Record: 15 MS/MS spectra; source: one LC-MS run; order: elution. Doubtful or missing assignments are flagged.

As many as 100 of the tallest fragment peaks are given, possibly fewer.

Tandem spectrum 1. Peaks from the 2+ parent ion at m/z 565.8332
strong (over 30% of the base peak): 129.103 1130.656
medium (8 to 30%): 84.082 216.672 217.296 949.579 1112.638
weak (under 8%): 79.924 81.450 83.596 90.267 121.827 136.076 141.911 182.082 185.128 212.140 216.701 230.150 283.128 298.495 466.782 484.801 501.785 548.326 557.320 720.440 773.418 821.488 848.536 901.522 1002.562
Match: KTKKKYATY, 0.99
Elemental formula: C53H87N13O14
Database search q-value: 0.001
Species: Homo sapiens
Peak identities:
84.082	imm. K-NH3
136.076	imm. Y
182.082	y1
212.140	b2-H2O
230.150	b2
283.128	y2
466.782	b8-NH3(2+)
501.785	y8(2+)
557.320	parent-NH3(2+)
773.418	y6
848.536	b7
901.522	y7
949.579	b8
1002.562	y8
1130.656	parent

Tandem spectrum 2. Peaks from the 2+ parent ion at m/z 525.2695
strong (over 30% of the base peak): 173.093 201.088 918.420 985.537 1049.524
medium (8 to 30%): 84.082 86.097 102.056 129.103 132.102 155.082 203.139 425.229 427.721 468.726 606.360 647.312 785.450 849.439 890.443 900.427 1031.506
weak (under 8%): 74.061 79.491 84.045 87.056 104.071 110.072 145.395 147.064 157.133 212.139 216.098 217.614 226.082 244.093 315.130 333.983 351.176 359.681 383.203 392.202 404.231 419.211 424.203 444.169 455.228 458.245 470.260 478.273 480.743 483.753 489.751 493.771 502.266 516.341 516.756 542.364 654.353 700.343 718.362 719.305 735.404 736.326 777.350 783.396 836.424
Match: AENEKM[+15.9949]KAI, 0.99
Elemental formula: C43H76N12O16S
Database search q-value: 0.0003
Species: Homo sapiens
Peak identities:
84.045	imm. E-H2O
84.082	imm. K-NH3
86.097	imm. L/I
87.056	imm. N
102.056	imm. E
132.102	y1
173.093	a2
201.088	b2
203.139	y2
315.130	b3
404.231	internal KM[+15.9949]K
424.203	b7(2+)
425.229	y7(2+)
444.169	b4
478.273	y4
480.743	y8-H2O(2+)
489.751	y8(2+)
516.756	parent-NH3(2+)
542.364	y5-CH4SO
606.360	y5
719.305	b6
735.404	y6
783.396	b7-CH4SO
785.450	y7-CH4SO
849.439	y7
890.443	a8
900.427	b8-H2O
918.420	b8
1049.524	parent

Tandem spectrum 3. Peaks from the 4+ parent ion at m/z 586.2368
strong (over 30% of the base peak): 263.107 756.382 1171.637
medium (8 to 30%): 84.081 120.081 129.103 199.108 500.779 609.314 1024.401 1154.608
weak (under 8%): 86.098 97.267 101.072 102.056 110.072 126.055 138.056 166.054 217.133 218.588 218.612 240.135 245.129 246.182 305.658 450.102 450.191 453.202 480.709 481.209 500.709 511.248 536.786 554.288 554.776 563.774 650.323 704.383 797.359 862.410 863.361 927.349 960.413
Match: no peptide assigned

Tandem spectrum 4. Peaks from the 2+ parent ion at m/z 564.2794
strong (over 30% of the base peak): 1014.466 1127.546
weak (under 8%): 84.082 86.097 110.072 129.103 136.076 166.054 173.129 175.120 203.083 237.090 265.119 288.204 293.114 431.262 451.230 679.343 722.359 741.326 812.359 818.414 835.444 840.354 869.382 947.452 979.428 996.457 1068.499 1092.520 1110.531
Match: YERDFERI, 0.90
Elemental formula: C50H74N14O16
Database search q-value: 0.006
Species: Homo sapiens
Peak identities:
86.097	imm. L/I
136.076	imm. Y
265.119	a2
288.204	y2
293.114	b2
679.343	y5
812.359	a6
818.414	y6-NH3
835.444	y6
840.354	b6
979.428	b7-NH3
996.457	b7
1127.546	parent

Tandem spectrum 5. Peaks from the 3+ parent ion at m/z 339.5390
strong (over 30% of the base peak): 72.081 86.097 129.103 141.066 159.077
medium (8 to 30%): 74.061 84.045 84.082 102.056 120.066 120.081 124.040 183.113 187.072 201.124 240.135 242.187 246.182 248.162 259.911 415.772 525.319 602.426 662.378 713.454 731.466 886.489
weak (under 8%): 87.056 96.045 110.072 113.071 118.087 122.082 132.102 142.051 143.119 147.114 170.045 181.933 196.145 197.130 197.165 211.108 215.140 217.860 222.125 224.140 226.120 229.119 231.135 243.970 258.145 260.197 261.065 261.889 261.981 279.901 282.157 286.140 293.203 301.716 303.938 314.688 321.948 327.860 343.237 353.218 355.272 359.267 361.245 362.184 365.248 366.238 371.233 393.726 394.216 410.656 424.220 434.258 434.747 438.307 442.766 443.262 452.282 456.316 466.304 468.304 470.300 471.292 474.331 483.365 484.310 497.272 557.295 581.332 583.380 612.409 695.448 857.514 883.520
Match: GEVEKLLKT, 0.99
Elemental formula: C45H81N11O15
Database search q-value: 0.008
Species: Homo sapiens
Peak identities:
72.081	imm. V
74.061	imm. T
84.045	imm. E-H2O
84.082	imm. K-NH3
86.097	imm. L/I
102.056	y1-H2O
120.066	y1
159.077	a2
187.072	b2
231.135	y2-NH3
248.162	y2
258.145	a3
286.140	b3
293.203	y5-NH3(2+)
301.716	y5(2+)
343.237	y3-H2O
353.218	internal EKL-H2O
355.272	internal KLL
361.245	y3
366.238	y6(2+)
371.233	internal EKL
415.772	y7(2+)
456.316	y4-H2O
470.300	internal VEKL
471.292	y8-H2O(2+)
474.331	y4
483.365	internal KLLK
602.426	y5
713.454	y6-H2O
731.466	y6

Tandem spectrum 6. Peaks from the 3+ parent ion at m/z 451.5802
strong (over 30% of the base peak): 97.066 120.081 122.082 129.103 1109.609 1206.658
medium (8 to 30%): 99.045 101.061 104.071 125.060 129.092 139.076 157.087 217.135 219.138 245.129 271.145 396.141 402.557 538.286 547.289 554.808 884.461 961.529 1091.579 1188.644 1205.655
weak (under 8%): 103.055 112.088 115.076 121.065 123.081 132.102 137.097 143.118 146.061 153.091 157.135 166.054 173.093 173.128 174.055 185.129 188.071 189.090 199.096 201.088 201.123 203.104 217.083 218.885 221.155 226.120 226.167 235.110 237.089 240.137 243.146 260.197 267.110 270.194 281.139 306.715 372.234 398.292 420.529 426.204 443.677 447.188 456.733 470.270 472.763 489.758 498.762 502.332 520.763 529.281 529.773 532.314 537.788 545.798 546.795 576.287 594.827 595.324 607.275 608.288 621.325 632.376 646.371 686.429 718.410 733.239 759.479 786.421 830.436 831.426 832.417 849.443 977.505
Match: FPFSDKEKNKL, 0.90
Elemental formula: C63H97N15O18
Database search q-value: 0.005
Species: Homo sapiens
Peak identities:
120.081	imm. F
132.102	y1
217.135	a2
245.129	b2
260.197	y2
402.557	y10(3+)
426.204	b7(2+)
447.188	internal PFSD
472.763	y8-NH3(2+)
502.332	y4
545.798	y9-H2O(2+)
554.808	y9(2+)
594.827	y10-NH3(2+)
759.479	y6
961.529	y8
1091.579	y9-NH3
1188.644	y10-NH3
1205.655	y10

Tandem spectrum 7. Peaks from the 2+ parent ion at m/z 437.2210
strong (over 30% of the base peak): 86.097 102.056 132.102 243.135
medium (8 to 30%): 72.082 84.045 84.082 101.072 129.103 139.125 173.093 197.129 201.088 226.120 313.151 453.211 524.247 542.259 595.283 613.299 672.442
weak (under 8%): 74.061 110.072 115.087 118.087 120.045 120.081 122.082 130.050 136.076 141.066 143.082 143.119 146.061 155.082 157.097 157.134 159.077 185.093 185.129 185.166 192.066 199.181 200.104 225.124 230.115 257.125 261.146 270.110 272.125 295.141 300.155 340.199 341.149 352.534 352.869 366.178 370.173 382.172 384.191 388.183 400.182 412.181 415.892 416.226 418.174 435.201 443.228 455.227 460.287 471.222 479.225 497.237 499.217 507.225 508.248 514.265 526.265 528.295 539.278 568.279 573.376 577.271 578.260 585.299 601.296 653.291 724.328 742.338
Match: SPQSAAAEL, 0.98
Elemental formula: C36H60N10O15
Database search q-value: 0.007
Species: Homo sapiens
Peak identities:
84.045	imm. E-H2O
86.097	imm. L/I
101.072	imm. Q
102.056	imm. E
115.087	internal AA-CO
132.102	y1
141.066	internal SA-H2O
143.082	internal AA
157.097	a2
159.077	internal SA
173.093	internal AE-CO
185.093	b2
201.088	internal AE
226.120	internal PQ
230.115	internal SAA
243.135	y2-H2O
261.146	y2
272.125	internal AAE
295.141	b3-H2O
313.151	b3
382.172	b4-H2O
384.191	internal PQSA
400.182	b4
443.228	a5
453.211	b5-H2O
455.227	internal PQSAA
471.222	b5
514.265	a6
524.247	b6-H2O
526.265	internal PQSAAA
542.259	b6
585.299	a7
595.283	b7-H2O
613.299	b7
724.328	b8-H2O
742.338	b8

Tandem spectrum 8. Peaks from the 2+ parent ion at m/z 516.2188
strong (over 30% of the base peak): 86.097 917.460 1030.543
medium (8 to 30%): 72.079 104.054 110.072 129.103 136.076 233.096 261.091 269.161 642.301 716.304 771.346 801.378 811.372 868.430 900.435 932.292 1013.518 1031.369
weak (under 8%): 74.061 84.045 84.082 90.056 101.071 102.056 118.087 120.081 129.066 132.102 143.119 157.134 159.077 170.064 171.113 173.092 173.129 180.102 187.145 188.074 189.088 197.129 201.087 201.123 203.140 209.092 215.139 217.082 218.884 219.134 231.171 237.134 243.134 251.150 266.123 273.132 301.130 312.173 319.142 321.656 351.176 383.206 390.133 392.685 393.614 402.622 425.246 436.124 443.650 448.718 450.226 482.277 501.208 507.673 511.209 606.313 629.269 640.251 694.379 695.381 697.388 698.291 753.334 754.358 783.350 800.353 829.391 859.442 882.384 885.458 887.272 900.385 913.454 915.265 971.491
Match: no confident match

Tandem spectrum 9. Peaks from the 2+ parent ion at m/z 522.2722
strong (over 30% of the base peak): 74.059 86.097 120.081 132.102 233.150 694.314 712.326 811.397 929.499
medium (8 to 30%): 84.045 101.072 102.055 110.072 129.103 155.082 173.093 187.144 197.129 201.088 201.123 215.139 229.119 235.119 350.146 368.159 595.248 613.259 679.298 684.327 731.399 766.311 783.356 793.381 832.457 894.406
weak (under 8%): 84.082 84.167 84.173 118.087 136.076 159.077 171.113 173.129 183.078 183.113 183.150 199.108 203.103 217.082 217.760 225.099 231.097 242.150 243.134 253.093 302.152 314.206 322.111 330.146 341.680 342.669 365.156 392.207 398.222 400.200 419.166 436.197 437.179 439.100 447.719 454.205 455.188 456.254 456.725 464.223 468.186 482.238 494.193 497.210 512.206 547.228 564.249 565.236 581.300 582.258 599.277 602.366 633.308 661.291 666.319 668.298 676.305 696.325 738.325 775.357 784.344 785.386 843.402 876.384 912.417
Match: unassigned

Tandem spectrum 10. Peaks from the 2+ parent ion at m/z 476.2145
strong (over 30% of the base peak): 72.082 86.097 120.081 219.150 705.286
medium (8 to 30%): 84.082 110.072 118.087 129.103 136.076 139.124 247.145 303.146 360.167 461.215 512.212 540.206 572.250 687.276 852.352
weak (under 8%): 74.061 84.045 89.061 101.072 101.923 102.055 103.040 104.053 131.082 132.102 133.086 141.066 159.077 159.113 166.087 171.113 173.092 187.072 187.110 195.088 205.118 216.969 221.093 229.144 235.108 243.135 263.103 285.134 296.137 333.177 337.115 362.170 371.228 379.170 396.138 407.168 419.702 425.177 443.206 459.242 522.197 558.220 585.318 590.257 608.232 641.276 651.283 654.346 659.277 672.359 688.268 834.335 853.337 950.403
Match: VFDETGHF, 0.99
Elemental formula: C44H58N10O14
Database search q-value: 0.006
Species: Homo sapiens
Peak identities:
72.082	imm. V
74.061	imm. T
84.045	imm. E-H2O
102.055	imm. E
110.072	imm. H
120.081	imm. F
131.082	internal TG-CO
141.066	internal TG-H2O
159.077	internal TG
166.087	y1
195.088	internal GH
219.150	a2
235.108	internal FD-CO
247.145	b2
263.103	internal FD
285.134	y2-H2O
296.137	internal TGH
303.146	y2
360.167	y3
362.170	b3
425.177	internal ETGH
443.206	y4-H2O
461.215	y4
572.250	y5-H2O
590.257	y5
687.276	y6-H2O
705.286	y6
834.335	y7-H2O
852.352	y7

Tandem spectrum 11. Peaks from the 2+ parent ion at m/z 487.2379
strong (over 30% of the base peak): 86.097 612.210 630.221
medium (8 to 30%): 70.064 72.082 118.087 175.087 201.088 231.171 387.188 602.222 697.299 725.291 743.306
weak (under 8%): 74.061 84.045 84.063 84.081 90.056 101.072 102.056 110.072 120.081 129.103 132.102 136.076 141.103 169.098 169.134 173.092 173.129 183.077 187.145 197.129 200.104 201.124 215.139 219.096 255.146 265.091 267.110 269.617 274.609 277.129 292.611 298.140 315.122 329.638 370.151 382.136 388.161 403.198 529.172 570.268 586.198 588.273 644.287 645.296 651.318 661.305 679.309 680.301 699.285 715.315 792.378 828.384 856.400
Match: HEDM[+15.9949]TLLV, 0.95
Elemental formula: C41H68N10O15S
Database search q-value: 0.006
Species: Homo sapiens
Peak identities:
72.082	imm. V
74.061	imm. T
84.045	imm. E-H2O
86.097	imm. L/I
102.056	imm. E
110.072	imm. H
118.087	y1
187.145	internal TL-CO
197.129	internal TL-H2O
215.139	internal TL
231.171	y2
265.091	b4(2+)
267.110	b2
382.136	b3
529.172	b4
602.222	a5
612.210	b5-H2O
630.221	b5
679.309	b6-CH4SO
715.315	a6
725.291	b6-H2O
743.306	b6

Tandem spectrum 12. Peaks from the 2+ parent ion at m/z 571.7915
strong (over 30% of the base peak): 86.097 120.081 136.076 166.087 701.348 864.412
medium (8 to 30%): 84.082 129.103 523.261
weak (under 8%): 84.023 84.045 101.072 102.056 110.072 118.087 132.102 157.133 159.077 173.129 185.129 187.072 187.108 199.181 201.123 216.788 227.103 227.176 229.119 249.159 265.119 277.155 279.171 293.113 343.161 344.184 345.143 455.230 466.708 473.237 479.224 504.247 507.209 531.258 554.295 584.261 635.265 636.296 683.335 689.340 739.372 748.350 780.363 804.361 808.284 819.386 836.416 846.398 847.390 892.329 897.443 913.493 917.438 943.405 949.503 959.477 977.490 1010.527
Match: KTQDVEYIF, 0.85
Elemental formula: C53H79N11O17
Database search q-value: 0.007
Species: Homo sapiens
Peak identities:
84.045	imm. E-H2O
84.082	imm. K-NH3
86.097	imm. L/I
101.072	imm. Q
102.056	imm. E
120.081	imm. F
136.076	imm. Y
166.087	y1
201.123	internal VE-CO
229.119	internal VE
249.159	internal YI-CO
265.119	internal EY-CO
277.155	internal YI
279.171	y2
293.113	internal EY
343.161	internal QDV
345.143	internal TQD
455.230	b4-H2O
473.237	b4
507.209	internal DVEY
554.295	b5-H2O
683.335	b6-H2O
701.348	b6
836.416	a7
846.398	b7-H2O
847.390	b7-NH3
864.412	b7
949.503	a8
959.477	b8-H2O
977.490	b8

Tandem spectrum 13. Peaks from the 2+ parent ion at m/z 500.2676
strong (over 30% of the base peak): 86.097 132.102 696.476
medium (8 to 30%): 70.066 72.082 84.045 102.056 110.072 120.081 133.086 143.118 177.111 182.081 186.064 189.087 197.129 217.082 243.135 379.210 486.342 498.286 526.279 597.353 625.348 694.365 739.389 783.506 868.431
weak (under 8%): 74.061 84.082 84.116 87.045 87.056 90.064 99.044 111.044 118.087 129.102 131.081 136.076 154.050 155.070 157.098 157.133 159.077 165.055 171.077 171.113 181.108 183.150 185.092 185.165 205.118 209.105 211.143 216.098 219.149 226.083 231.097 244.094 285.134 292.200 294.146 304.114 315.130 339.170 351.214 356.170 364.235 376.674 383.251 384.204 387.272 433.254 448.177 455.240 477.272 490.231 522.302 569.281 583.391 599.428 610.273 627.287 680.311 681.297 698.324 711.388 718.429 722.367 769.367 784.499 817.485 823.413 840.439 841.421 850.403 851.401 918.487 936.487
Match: GLAHFVNEI, 0.90
Elemental formula: C46H70N12O13
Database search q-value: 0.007
Species: Homo sapiens
Peak identities:
72.082	imm. V
84.045	imm. E-H2O
86.097	imm. L/I
87.056	imm. N
102.056	imm. E
110.072	imm. H
120.081	imm. F
132.102	y1
143.118	a2
171.113	b2
181.108	internal AH-CO
209.105	internal AH
216.098	internal NE-CO
226.083	internal NE-H2O
243.135	y2-H2O
244.094	internal NE
285.134	internal HF
351.214	a4
356.170	internal AHF
379.210	b4
384.204	internal HFV
455.240	internal AHFV
490.231	internal FVNE
498.286	a5
526.279	b5
597.353	a6
625.348	b6
722.367	b7-NH3
739.389	b7
840.439	a8
851.401	b8-NH3
868.431	b8

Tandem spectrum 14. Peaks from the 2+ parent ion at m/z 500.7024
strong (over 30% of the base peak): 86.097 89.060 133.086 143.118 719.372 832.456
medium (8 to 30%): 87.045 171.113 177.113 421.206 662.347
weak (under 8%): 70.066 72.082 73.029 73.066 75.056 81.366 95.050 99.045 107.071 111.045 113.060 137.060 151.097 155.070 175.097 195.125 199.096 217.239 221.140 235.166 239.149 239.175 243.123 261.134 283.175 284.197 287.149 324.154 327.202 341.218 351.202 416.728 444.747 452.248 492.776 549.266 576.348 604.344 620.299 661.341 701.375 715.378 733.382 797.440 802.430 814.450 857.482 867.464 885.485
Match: none found

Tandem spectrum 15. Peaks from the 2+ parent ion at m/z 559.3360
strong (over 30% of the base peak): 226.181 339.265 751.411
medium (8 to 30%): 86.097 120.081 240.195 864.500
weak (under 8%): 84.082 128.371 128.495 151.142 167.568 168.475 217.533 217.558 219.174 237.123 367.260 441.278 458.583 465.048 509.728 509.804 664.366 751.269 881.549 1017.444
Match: no reliable match

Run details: This one is from Homo sapiens. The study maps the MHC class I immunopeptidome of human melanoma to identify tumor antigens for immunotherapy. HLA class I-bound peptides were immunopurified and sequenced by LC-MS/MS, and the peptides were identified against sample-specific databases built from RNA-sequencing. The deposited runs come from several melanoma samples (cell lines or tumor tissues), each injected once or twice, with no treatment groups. Sample conditions: extract: MHC class I immunoprecipitated peptides. Prep note: protease digestion skipped. Measured on orbitrap.